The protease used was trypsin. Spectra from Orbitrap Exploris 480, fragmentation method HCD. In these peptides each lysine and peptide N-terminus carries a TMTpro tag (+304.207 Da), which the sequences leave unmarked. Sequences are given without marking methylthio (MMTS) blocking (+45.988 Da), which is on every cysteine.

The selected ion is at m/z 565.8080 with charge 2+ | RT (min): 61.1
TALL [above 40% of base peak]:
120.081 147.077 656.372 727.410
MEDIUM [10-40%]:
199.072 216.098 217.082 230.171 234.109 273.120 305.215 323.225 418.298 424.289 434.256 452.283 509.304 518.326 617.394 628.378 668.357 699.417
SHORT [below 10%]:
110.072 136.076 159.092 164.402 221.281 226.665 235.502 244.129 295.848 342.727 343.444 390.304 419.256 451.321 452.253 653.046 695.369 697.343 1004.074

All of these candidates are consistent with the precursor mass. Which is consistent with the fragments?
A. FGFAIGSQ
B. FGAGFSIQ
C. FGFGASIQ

A
Matches (b and y ions) = 6 for A, 3 for B and 4 for C.

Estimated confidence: 99%
Peak assignments:
120.08: immonium F
147.08: y1
216.10: y2-18
217.08: y2-17
234.11: y2
273.12: y3-18
305.22: cleaved tag
424.29: a1
452.28: b1
509.30: b2
628.38: a3
656.37: b3
699.42: a4
727.41: b4